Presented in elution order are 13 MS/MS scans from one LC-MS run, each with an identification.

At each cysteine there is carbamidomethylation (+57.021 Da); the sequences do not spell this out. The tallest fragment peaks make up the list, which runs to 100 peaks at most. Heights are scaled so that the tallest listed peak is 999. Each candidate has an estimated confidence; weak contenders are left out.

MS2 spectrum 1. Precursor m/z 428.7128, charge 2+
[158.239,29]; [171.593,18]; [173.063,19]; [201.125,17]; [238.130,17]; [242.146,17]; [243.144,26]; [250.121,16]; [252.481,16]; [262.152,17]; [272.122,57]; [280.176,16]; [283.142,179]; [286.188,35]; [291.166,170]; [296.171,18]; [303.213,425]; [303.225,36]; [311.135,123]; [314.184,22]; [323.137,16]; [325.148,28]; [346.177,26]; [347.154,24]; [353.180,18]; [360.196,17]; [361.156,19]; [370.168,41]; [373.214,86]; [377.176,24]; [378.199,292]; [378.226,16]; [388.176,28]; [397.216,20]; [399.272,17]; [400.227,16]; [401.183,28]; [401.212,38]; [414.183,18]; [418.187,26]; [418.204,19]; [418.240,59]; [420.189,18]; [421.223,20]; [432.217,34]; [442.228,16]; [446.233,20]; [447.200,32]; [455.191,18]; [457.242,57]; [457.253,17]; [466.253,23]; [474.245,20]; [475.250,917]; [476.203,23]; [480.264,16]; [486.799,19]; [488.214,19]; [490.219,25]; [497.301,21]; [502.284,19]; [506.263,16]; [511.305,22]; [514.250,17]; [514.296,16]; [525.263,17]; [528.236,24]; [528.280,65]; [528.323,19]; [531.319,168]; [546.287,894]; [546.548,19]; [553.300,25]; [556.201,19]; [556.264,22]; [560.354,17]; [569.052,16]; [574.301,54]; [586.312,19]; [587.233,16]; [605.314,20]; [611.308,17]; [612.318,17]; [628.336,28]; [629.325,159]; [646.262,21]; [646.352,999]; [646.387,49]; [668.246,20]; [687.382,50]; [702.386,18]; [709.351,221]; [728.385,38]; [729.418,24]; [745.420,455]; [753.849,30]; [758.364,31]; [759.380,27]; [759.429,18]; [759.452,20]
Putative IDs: {"FYAPSSGK": "99%"}
Ion assignments:
m/z 238.13: y5 2+
m/z 272.12: int PSS
m/z 283.14: a2
m/z 291.17: y3
m/z 311.14: b2
m/z 346.18: y7-H2O 2+
m/z 378.20: y4
m/z 457.24: y5-H2O
m/z 475.25: y5
m/z 528.28: y6-H2O
m/z 546.29: y6
m/z 709.35: y7

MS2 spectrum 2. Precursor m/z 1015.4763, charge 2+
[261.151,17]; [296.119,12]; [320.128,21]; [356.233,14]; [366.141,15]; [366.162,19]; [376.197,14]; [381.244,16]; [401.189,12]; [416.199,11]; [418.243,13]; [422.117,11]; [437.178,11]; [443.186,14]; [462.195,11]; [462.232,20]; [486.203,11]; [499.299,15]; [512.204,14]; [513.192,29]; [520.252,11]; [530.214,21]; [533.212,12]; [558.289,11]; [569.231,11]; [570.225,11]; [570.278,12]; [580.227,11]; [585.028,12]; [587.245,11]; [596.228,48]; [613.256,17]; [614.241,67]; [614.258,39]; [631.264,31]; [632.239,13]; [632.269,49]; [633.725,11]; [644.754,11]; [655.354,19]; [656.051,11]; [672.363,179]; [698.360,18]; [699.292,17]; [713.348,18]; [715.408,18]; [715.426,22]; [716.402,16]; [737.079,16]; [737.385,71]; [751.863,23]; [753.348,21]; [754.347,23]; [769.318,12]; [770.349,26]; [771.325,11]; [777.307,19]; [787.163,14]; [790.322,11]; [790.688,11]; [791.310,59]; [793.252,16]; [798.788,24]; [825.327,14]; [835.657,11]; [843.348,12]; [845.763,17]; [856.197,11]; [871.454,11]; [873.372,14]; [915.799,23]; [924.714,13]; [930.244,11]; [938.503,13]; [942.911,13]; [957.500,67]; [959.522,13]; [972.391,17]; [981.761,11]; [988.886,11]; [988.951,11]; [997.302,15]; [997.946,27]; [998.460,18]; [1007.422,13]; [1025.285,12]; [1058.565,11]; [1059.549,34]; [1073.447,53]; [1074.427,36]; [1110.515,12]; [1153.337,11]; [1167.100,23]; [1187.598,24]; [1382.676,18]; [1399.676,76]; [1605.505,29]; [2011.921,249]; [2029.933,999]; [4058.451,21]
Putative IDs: {"QTGNETPDETPSTPLSNNK": "90%"}
Ion assignments:
m/z 261.15: y2
m/z 462.23: y4
m/z 512.20: b5-H2O
m/z 513.19: b5-NH3
m/z 530.21: b5
m/z 558.29: y5-NH3
m/z 613.26: b6-H2O
m/z 614.24: b6-NH3
m/z 631.26: b6
m/z 655.35: y6-NH3
m/z 672.36: y6
m/z 825.33: b8-H2O
m/z 843.35: b8
m/z 942.91: y18-NH3 2+
m/z 957.50: y9
m/z 972.39: b9
m/z 1058.57: y10
m/z 1073.45: b10
m/z 1187.60: y11
m/z 1399.68: y13
m/z 2029.93: p

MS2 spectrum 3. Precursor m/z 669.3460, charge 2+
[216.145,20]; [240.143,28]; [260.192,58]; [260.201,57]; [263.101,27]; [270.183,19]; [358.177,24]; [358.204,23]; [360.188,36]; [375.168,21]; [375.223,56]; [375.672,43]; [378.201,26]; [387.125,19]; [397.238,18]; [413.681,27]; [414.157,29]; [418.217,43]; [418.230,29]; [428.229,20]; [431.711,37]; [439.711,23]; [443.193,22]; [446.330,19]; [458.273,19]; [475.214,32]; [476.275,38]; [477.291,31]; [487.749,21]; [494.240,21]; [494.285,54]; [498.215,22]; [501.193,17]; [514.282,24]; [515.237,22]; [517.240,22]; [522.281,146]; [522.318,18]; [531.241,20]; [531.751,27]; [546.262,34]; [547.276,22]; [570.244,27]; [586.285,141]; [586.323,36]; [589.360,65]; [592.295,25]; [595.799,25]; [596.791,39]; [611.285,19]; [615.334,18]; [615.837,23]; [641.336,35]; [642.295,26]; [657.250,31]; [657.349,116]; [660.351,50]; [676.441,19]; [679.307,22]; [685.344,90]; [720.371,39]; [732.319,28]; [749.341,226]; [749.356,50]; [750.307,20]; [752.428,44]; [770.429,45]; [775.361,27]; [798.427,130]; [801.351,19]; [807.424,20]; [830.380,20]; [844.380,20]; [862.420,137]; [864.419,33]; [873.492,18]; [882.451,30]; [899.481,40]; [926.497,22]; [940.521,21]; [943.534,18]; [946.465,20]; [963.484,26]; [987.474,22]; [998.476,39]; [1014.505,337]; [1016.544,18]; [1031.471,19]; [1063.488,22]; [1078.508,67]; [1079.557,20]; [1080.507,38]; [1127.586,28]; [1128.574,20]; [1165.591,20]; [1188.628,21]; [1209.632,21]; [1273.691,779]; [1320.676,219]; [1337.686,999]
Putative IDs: {"RM[Oxidation]PNAYLTDLK": "99%"}
Ion assignments:
m/z 260.20: y2
m/z 358.20: y3-NH3
m/z 375.17: b6 2+
m/z 375.22: y3
m/z 431.71: b7 2+
m/z 458.27: y4-H2O
m/z 476.28: y4
m/z 498.22: b4-NH3
m/z 515.24: b4
m/z 522.28: b5-CH4SO
m/z 531.24: b9-NH3 2+
m/z 586.29: b5
m/z 589.36: y5
m/z 660.35: p-H2O 2+
m/z 685.34: b6-CH4SO
m/z 732.32: b6-NH3
m/z 749.34: b6
m/z 752.43: y6
m/z 798.43: b7-CH4SO
m/z 862.42: b7
m/z 899.48: b8-CH4SO
m/z 946.47: b8-NH3
m/z 963.48: b8
m/z 1014.51: b9-CH4SO
m/z 1016.54: y9-H2O
m/z 1078.51: b9
m/z 1127.59: b10-CH4SO

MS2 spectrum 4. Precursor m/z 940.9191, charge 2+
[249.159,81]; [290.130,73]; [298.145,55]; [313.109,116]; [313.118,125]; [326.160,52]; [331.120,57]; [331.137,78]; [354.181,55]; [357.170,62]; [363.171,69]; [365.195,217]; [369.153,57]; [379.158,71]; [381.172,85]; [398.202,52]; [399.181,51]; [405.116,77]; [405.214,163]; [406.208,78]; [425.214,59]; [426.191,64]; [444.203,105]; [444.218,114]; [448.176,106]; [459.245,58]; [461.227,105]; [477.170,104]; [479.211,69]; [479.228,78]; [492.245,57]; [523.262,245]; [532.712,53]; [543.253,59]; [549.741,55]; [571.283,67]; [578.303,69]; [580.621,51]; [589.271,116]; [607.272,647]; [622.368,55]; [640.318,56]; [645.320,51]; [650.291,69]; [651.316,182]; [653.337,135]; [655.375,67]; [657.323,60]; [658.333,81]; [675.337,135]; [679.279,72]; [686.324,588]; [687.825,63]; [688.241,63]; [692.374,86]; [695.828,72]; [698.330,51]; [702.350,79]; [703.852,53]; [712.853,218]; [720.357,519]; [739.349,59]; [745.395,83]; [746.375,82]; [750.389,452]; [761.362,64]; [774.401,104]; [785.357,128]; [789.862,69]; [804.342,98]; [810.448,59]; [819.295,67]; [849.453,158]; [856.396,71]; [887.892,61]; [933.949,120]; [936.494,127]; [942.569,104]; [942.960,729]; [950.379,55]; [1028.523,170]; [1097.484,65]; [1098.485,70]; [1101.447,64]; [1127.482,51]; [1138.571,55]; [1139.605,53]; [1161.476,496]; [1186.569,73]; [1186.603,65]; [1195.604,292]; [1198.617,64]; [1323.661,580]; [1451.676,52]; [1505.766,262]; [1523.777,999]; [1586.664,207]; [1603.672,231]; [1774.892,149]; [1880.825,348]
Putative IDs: {"YIQSDIPM[Oxidation]CAPNQGDR": "90%"}
Ion assignments:
m/z 249.16: a2
m/z 405.21: b3
m/z 492.25: b4
m/z 532.71: y9 2+
m/z 589.27: y5
m/z 607.27: b5
m/z 686.32: y6
m/z 702.35: b6-H2O
m/z 720.36: b6
m/z 739.35: y7-H2O
m/z 1097.48: y10-CH4SO
m/z 1098.49: y10-CH4SO 13C
m/z 1161.48: y10
m/z 1586.66: y14-H2O
m/z 1880.83: p

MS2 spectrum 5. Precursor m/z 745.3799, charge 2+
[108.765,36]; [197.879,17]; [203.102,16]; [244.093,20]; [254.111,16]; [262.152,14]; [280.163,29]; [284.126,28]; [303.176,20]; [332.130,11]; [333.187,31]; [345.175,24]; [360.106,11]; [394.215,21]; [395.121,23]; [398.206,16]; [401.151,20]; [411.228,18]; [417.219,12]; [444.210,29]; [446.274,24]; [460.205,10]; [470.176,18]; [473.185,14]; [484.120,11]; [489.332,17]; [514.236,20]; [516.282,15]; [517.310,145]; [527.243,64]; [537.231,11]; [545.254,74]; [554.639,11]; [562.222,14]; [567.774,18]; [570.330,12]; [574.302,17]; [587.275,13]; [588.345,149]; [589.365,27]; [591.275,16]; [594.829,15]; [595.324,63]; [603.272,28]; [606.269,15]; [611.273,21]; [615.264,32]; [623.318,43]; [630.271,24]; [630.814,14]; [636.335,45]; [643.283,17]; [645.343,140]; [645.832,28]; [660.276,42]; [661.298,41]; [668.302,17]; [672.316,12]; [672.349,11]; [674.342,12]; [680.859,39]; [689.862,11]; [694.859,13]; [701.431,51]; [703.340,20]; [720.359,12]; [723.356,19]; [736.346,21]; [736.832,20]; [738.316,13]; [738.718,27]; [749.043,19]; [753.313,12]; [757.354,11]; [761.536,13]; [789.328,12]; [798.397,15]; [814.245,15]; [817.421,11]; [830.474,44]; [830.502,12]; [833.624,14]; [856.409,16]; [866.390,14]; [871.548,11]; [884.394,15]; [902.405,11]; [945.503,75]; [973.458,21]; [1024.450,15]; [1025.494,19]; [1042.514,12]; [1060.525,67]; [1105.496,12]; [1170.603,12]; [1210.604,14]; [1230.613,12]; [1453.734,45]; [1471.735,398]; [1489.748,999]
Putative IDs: {"EATKDDELAALASR": "99%"}
Ion assignments:
m/z 262.15: y2
m/z 284.13: b3-H2O
m/z 333.19: y3
m/z 345.18: int TKD
m/z 360.11: int DDE
m/z 446.27: y4
m/z 460.21: int TKDD
m/z 514.24: b10-NH3 2+
m/z 517.31: y5
m/z 527.24: b5-H2O
m/z 545.25: b5
m/z 570.33: y6-H2O
m/z 588.35: y6
m/z 636.34: y12-H2O 2+
m/z 645.34: y12 2+
m/z 660.28: b6
m/z 672.35: y13-NH3 2+
m/z 680.86: y13 2+
m/z 701.43: y7
m/z 789.33: b7
m/z 830.47: y8
m/z 884.39: b8-H2O
m/z 902.41: b8
m/z 945.50: y9
m/z 973.46: b9
m/z 1042.51: y10-H2O
m/z 1060.53: y10
m/z 1170.60: y11-H2O
m/z 1210.60: b12-H2O
m/z 1489.75: p

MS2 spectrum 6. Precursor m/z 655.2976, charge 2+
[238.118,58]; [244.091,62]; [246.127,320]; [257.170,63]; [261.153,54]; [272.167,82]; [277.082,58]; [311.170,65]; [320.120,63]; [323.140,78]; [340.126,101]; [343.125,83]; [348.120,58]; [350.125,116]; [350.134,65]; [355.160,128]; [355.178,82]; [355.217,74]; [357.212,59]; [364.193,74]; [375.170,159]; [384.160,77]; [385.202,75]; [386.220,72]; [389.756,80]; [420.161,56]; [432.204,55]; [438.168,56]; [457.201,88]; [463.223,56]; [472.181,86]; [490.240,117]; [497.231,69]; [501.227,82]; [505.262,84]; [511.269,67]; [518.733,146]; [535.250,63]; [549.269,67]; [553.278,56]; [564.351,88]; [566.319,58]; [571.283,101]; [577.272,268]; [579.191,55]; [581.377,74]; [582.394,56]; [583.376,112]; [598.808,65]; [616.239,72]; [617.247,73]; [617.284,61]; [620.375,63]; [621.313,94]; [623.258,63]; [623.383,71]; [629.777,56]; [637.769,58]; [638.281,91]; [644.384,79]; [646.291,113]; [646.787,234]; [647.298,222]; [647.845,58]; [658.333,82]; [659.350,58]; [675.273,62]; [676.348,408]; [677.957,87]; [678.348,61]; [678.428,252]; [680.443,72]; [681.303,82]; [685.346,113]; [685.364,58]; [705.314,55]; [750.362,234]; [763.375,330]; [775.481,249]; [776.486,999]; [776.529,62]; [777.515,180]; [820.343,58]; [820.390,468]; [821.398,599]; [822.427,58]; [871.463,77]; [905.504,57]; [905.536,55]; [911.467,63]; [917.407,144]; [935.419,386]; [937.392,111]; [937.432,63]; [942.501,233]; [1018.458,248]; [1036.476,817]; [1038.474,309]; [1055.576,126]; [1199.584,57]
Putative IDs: {"CLTDGSVSWER": "99%"}
Ion assignments:
m/z 246.13: a2
m/z 375.17: b3
m/z 472.18: b4-H2O
m/z 490.24: y3
m/z 518.73: y9 2+
m/z 577.27: y4
m/z 616.24: b6-H2O
m/z 646.29: p-H2O 2+
m/z 646.79: p-NH3 2+
m/z 658.33: y5-H2O
m/z 676.35: y5
m/z 763.38: y6
m/z 820.34: b8
m/z 820.39: y7
m/z 917.41: y8-H2O
m/z 935.42: y8
m/z 1018.46: y9-H2O
m/z 1036.48: y9

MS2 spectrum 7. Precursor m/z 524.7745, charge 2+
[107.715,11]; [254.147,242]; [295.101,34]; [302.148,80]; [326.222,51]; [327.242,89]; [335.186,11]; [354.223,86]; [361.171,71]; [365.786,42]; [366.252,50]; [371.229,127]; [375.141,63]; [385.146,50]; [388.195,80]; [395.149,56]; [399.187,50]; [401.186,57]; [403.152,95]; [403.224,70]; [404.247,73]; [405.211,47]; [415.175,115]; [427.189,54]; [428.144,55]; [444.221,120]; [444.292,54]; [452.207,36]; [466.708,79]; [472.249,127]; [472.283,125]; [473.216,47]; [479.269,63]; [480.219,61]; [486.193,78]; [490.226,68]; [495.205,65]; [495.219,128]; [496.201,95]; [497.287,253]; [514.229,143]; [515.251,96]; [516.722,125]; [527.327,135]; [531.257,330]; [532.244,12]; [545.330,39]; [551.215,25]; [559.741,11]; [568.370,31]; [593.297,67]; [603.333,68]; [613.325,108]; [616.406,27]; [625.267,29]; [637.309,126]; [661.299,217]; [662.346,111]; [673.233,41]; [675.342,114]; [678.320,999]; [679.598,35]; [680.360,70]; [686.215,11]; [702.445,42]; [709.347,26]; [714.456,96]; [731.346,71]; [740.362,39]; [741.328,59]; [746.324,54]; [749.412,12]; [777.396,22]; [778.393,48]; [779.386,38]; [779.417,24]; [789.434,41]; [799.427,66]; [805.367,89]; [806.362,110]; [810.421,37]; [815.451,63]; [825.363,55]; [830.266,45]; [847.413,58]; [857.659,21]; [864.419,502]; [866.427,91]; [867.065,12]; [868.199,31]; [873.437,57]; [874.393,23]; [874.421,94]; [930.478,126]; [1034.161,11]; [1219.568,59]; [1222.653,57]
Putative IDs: {"ALSVFSPDGR": "99%"}
Ion assignments:
m/z 254.15: b3-H2O
m/z 371.23: b4
m/z 427.19: y4-NH3
m/z 444.22: y4
m/z 514.23: y5-NH3
m/z 531.26: y5
m/z 661.30: y6-NH3
m/z 678.32: y6
m/z 777.40: y7
m/z 864.42: y8
m/z 874.42: b9

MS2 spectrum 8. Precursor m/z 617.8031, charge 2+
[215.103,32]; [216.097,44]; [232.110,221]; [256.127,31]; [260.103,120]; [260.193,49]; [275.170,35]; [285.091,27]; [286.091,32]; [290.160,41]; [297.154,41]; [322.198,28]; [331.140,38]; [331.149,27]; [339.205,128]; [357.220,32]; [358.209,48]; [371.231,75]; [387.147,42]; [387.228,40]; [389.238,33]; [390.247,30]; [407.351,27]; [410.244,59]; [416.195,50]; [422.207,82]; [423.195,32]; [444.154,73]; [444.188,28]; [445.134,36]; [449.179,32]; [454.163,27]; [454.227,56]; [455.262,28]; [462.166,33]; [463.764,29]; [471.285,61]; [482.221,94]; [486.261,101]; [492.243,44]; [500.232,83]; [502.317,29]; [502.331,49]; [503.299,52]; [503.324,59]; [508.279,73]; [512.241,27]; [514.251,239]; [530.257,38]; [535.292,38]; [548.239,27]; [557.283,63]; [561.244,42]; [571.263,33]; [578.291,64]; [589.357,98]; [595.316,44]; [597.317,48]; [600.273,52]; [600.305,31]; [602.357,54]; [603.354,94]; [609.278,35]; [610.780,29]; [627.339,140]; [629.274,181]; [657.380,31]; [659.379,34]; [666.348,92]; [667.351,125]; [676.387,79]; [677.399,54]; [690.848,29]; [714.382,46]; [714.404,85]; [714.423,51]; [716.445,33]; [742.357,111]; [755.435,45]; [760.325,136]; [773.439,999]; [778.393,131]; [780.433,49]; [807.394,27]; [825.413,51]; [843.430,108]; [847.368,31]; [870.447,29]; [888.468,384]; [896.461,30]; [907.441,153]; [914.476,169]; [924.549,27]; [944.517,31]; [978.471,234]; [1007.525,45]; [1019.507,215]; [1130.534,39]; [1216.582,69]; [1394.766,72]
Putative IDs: {"NTMDPSSLEIK": "99%"}
Ion assignments:
m/z 216.10: b2
m/z 260.19: y2
m/z 371.23: y3-H2O
m/z 387.23: y7 2+
m/z 389.24: y3
m/z 444.15: b4-H2O
m/z 445.13: b4-NH3
m/z 462.17: b4
m/z 502.32: y4
m/z 514.25: int PSSLE
m/z 589.36: y5
m/z 676.39: y6
m/z 755.44: y7-H2O
m/z 773.44: y7
m/z 870.45: y8-H2O
m/z 888.47: y8
m/z 1019.51: y9

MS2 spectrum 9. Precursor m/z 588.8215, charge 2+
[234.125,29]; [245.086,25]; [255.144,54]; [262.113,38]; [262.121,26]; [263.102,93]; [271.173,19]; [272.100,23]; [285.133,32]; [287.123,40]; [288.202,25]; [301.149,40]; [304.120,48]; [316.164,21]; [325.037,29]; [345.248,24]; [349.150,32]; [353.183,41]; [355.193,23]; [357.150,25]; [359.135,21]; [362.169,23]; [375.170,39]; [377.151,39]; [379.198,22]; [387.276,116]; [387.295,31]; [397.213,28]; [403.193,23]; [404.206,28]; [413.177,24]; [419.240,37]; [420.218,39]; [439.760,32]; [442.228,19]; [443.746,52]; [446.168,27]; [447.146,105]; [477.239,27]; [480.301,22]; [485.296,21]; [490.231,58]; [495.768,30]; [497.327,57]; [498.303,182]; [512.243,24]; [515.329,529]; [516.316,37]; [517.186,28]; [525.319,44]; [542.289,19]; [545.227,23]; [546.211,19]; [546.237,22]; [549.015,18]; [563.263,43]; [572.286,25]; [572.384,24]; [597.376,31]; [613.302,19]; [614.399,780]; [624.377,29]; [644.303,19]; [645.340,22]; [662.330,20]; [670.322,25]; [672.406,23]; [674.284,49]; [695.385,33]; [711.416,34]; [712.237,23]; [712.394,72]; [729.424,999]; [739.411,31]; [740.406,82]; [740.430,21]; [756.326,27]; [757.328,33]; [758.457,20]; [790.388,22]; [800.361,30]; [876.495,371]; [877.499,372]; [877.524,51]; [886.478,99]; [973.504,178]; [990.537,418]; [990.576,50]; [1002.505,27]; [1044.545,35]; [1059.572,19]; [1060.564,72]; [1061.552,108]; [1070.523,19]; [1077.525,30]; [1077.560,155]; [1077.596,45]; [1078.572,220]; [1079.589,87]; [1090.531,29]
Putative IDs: {"VSNFDVQVLR": "99%"}
Ion assignments:
m/z 263.10: int FD
m/z 271.17: y2-NH3
m/z 288.20: y2
m/z 301.15: b3
m/z 349.15: int SNF
m/z 362.17: int FDV
m/z 387.28: y3
m/z 442.23: int DVQV
m/z 490.23: int FDVQ
m/z 495.77: y8 2+
m/z 498.30: y4-NH3
m/z 515.33: y4
m/z 545.23: b5-H2O
m/z 546.21: b5-NH3
m/z 597.38: y5-NH3
m/z 614.40: y5
m/z 644.30: b6-H2O
m/z 711.42: y6-H2O
m/z 712.39: y6-NH3
m/z 729.42: y6
m/z 876.50: y7
m/z 877.50: y7 13C
m/z 973.50: y8-NH3
m/z 990.54: y8
m/z 1059.57: y9-H2O
m/z 1077.56: y9

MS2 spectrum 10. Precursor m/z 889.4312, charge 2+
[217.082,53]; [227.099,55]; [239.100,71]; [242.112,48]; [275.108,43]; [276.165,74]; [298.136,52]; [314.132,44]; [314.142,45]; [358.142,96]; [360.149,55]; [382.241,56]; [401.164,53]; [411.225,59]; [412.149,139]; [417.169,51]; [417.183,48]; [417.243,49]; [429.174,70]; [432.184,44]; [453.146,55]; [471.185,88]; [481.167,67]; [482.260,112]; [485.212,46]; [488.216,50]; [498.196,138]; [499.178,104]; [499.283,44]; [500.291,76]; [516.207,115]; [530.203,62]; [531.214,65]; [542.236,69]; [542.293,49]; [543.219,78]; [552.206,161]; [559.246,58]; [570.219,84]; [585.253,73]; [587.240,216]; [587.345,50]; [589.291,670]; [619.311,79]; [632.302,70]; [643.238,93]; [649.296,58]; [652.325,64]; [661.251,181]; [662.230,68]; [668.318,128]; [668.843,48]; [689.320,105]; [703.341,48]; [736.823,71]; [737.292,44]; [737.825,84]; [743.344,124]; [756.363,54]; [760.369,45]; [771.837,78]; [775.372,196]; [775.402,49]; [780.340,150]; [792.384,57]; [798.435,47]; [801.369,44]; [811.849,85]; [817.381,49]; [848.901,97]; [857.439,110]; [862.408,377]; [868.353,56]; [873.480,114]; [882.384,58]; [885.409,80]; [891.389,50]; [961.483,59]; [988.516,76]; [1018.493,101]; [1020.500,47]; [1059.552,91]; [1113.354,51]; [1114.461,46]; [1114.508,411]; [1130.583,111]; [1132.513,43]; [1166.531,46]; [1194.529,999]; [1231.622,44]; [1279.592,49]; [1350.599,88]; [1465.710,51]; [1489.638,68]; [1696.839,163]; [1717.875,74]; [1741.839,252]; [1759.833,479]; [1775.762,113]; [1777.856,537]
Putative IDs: {"QVSLANM[Oxidation]GVSWPSETR": "99%"}
Ion assignments:
m/z 276.17: y2
m/z 298.14: b3-NH3
m/z 411.23: b4-NH3
m/z 482.26: b5-NH3
m/z 499.28: b5
m/z 589.29: y5
m/z 743.34: b7-NH3
m/z 760.37: b7
m/z 775.37: y6
m/z 817.38: b8
m/z 862.41: y7
m/z 961.48: y8
m/z 1018.49: y9
m/z 1279.59: y11
m/z 1350.60: y12
m/z 1777.86: p

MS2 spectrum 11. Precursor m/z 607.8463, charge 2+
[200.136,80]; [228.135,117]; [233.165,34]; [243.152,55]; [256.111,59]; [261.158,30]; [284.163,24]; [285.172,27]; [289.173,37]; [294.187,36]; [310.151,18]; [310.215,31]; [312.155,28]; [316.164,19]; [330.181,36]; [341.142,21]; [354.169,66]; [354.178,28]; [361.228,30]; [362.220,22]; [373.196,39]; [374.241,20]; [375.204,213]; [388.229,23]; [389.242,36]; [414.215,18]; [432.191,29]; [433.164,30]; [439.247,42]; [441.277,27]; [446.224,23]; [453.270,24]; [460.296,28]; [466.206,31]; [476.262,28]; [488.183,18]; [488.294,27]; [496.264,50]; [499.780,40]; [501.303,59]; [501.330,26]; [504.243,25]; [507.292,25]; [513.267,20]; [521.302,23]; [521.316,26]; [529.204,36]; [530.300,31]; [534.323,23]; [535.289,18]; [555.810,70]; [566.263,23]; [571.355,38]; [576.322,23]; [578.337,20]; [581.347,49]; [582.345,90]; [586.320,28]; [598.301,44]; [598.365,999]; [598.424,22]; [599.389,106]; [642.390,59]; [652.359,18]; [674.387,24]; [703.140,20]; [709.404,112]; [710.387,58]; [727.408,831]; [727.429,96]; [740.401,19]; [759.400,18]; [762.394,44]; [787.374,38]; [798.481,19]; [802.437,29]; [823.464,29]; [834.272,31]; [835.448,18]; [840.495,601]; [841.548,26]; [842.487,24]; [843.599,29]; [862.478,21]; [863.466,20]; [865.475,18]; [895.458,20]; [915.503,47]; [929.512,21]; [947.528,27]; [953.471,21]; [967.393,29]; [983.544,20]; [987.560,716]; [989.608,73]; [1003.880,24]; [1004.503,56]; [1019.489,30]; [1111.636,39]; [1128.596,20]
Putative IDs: {"NIFIEPIVNR": "99%"}
Ion assignments:
m/z 200.14: a2
m/z 228.14: b2
m/z 233.17: int IF-CO
m/z 261.16: int IF
m/z 310.22: int PIV
m/z 374.24: int IFI
m/z 375.20: b3
m/z 388.23: y3
m/z 453.27: int IEPI
m/z 488.29: b4
m/z 581.35: y5-NH3
m/z 598.37: y5
m/z 709.40: y6-H2O
m/z 710.39: y6-NH3
m/z 727.41: y6
m/z 823.46: y7-NH3
m/z 840.50: y7
m/z 987.56: y8

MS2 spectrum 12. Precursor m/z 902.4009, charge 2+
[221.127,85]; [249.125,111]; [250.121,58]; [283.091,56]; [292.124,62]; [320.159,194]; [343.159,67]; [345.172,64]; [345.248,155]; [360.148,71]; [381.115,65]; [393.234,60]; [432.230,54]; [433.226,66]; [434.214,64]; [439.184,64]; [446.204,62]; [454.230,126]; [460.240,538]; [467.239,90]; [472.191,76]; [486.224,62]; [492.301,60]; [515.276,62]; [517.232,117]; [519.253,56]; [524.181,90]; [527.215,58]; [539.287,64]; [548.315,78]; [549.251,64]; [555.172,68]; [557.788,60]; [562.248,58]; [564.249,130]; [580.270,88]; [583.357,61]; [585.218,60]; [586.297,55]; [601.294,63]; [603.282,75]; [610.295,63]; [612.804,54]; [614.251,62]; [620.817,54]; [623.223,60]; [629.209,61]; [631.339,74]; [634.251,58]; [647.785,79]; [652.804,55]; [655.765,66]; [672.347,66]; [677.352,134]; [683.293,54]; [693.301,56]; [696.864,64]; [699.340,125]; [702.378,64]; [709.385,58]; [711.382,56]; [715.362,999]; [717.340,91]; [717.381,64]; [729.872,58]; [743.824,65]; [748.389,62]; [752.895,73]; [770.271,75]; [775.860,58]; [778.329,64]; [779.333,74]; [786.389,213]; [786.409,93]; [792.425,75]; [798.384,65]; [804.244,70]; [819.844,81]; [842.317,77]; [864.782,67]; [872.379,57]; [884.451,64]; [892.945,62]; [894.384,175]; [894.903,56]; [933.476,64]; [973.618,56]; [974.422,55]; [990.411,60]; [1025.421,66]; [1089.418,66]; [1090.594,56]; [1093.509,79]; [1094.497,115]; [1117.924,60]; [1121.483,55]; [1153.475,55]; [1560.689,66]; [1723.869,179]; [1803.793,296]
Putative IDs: {"TFAFDECFAPSAPESK": "90%"}
Ion assignments:
m/z 221.13: a2
m/z 249.13: b2
m/z 320.16: b3
m/z 345.17: y3-H2O
m/z 460.24: y4
m/z 467.24: y9 2+
m/z 564.25: b5-H2O
m/z 601.29: y6-NH3
m/z 693.30: b6-H2O
m/z 715.36: y7
m/z 778.33: y14 2+
m/z 786.41: y8
m/z 933.48: y9
m/z 1089.42: b9
m/z 1093.51: y10
m/z 1803.79: p

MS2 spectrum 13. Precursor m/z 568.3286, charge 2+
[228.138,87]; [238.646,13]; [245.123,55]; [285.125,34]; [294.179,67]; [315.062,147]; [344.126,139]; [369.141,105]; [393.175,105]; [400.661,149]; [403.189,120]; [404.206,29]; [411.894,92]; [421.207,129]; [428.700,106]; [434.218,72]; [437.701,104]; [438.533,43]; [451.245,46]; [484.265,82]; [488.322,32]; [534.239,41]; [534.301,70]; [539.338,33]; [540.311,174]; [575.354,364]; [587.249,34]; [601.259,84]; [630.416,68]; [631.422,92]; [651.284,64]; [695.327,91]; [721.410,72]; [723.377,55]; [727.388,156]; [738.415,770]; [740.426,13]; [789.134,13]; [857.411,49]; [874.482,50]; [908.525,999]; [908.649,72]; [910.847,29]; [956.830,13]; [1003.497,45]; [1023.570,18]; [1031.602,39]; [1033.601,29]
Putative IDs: {"NIGIYSLLSR": "90%"}
Ion assignments:
m/z 228.14: b2
m/z 245.12: y2-NH3
m/z 421.21: int GIYS
m/z 488.32: y4
m/z 575.35: y5
m/z 738.42: y6
m/z 908.53: y8

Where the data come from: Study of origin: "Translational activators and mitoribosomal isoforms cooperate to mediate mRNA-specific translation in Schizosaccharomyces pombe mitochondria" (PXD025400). The sample was taken from Schizosaccharomyces pombe 927. Sample conditions: material: mitochondria; extract: anti-cMyc immunoprecipitate. Digestion: trypsin. Analysis was carried out on timsTOF Pro.